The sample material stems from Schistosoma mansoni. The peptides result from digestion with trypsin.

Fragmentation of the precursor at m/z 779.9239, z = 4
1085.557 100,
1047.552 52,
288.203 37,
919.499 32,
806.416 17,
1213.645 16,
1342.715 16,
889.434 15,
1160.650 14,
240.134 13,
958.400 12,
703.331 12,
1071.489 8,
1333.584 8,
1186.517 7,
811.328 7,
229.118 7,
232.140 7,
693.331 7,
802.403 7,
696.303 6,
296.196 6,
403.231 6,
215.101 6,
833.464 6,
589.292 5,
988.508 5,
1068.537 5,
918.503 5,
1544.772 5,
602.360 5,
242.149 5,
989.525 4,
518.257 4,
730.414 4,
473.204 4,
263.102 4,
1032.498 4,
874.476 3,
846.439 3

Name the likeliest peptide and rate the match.
DVVQNHLIQILSLVAMEKPVSVNADDIR, very strong, 99%

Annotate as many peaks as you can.
y10 (1085.557) | b9 (1047.552) | y2 (288.203) | b8 (919.499) | b7 (806.416) | y11 (1213.645) | y12 (1342.715) | y8 (889.434) | b10 (1160.650) | y6 (703.331) | DI internal (229.118) | b6 (693.331) | y7 (802.403) | y3 (403.231) | b2 (215.101) | y5 (589.292) | y9 (988.508) | y10-NH3 (1068.537) | y14 (1544.772) | IQ internal (242.149) | y4 (518.257)

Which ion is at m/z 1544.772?
The ion observed at m/z 1544.772 is y14. It represents the last 14 residues (AMEKPVSVNADDIR), charge 1+.

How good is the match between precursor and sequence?
From the calculated m/z, 779.9248, an error of -1.1 ppm follows.

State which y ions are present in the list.
y2, y3, y4, y5, y6, y7, y8, y9, y10, y11, y12 and y14.

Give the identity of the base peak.
The signal at m/z 1085.557 corresponds to y10, namely the last 10 residues (PVSVNADDIR), charge 1+.